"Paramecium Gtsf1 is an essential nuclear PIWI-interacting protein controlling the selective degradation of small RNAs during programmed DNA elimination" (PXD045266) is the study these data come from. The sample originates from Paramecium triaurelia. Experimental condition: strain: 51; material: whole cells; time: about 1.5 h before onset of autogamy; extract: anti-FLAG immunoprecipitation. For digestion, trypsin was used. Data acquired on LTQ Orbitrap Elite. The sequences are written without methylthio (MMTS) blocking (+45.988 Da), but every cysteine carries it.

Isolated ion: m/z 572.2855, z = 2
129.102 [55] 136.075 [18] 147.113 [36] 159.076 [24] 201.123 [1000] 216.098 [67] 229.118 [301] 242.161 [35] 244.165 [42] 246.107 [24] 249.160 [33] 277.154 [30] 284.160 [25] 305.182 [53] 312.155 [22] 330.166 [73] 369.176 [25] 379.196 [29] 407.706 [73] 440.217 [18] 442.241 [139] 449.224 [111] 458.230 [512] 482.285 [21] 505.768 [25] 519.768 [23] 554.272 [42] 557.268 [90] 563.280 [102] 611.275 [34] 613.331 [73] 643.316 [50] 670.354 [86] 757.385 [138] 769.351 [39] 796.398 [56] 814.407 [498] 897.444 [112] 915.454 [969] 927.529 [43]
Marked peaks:
m/z 129.102: y1-H2O
m/z 147.113: y1
m/z 159.076: internal TG
m/z 201.123: a2
m/z 229.118: b2
m/z 246.107: internal TGS
m/z 305.182: y3
m/z 312.155: b3-H2O
m/z 330.166: b3
m/z 369.176: b4-H2O
m/z 379.196: y7 2+
m/z 407.706: y8 2+
m/z 442.241: y4
m/z 449.224: y9-H2O 2+
m/z 458.230: y9 2+
m/z 505.768: y10-H2O 2+
m/z 557.268: y5
m/z 563.280: prec-H2O 2+
m/z 670.354: y6
m/z 757.385: y7
m/z 796.398: y8-H2O
m/z 814.407: y8
m/z 897.444: y9-H2O
m/z 915.454: y9
Top candidate: DITGSLDHGTK [confident, 99%]
Mods: none
Backbone bonds with an ion: 8 of 10
From protein: SAC domain-containing protein (POCTA_138.1.T1330191, A0A8S1XTX7)
Location: 492-502
Residues whose order the peaks leave open: D1-I2, G9-T10